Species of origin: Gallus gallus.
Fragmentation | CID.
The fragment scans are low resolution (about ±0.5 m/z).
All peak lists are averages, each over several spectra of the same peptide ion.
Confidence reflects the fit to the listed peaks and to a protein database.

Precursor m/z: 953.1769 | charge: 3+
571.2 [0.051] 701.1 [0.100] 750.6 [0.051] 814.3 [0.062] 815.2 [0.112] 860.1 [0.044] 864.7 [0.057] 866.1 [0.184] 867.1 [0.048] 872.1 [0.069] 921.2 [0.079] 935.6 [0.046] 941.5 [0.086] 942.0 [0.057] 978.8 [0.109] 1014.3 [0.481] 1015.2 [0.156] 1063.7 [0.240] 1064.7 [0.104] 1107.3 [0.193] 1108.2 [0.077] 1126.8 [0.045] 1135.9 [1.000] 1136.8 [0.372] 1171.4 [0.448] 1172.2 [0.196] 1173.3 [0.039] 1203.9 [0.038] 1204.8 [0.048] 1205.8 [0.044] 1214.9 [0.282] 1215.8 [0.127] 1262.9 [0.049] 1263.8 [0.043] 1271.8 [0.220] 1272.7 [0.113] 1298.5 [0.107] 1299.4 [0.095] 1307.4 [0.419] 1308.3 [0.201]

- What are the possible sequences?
  LMANSAGSVADLVEVGIRVEGLADVIMK (99%)

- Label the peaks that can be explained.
  701.1 → y13^2
750.6 → y14^2
815.2 → y15^2
864.7 → y16^2
872.1 → y26^3
921.2 → y17^2
942.0 → b19^2
978.8 → y18^2
1014.3 → y19^2
1063.7 → y20^2
1107.3 → y21^2
1135.9 → y22^2
1171.4 → y23^2
1214.9 → y24^2
1262.9 → y25-H2O^2
1271.8 → y25^2
1307.4 → y26^2

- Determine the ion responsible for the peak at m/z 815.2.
  m/z 815.2: y15^2, the last 15 residues (EVGIRVEGLADVIMK), charge 2+.

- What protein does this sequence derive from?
  Vitellogenin-2 (VTG2, P02845), residues 666 to 693.

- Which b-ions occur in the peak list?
  b19.